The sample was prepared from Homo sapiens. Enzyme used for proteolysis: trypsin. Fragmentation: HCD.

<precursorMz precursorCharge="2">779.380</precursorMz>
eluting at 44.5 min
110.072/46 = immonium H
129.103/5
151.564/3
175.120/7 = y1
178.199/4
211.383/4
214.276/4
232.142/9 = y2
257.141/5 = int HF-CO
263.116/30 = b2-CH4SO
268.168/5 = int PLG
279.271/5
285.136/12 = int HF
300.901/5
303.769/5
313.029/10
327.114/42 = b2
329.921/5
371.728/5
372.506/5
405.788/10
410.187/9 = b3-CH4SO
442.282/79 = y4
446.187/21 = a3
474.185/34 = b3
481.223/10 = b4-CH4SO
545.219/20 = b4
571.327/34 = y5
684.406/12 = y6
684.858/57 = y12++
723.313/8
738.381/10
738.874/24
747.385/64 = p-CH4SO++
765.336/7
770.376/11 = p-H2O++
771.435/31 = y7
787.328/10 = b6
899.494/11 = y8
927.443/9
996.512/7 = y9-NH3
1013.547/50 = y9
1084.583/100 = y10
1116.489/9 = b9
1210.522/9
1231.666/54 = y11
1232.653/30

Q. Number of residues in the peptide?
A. 13 residues in total.

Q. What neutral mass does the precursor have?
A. Take the m/z, subtract 1.00728, multiply what remains by 2, and you get 1556.745 Da.

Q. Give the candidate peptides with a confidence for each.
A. (ac)-M(ox)HFANQSIEPLGR, probability 0.90